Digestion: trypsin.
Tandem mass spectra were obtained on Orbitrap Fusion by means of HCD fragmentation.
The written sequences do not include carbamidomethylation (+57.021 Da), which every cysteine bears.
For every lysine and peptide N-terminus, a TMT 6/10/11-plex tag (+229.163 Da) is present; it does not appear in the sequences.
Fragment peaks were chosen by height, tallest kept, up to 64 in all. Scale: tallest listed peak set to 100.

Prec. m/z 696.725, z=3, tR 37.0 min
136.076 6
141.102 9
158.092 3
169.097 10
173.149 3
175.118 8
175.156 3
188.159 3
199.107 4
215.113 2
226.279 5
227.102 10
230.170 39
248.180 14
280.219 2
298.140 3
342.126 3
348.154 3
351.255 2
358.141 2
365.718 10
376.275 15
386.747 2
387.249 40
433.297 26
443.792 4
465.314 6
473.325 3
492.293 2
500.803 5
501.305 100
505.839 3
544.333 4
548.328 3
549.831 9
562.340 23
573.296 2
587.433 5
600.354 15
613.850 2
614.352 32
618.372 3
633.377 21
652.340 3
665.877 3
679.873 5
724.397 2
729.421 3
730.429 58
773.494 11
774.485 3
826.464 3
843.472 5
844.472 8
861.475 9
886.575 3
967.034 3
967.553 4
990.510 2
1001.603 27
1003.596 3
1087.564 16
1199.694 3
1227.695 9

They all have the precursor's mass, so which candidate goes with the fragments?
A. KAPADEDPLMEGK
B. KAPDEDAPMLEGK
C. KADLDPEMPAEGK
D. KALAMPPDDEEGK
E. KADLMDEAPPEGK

C. The matched b and y ions number 4 for A, 4 for B, 20 for C, 4 for D and 8 for E.

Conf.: 0.99
Ions assigned: PA-CO internal = 141.102, PA internal = 169.097, PE-CO internal = 199.107, PE internal = 227.102, intact tag = 230.170, PAE internal = 298.140, PEM internal = 358.141, y(5)++ = 365.718, y(1) = 376.275, b(3)++ = 387.249, y(2) = 433.297, b(4)++ = 443.792, b(5)++ = 501.305, y(3)-H2O = 544.333, b(6)++ = 549.831, y(3) = 562.340, b(1) = 587.433, b(7)++ = 614.352, y(4) = 633.377, b(8)++ = 679.873, y(5) = 730.429, b(3) = 773.494, y(6) = 861.475, b(4) = 886.575, y(7) = 990.510, b(5) = 1001.603, y(8) = 1087.564, b(7) = 1227.695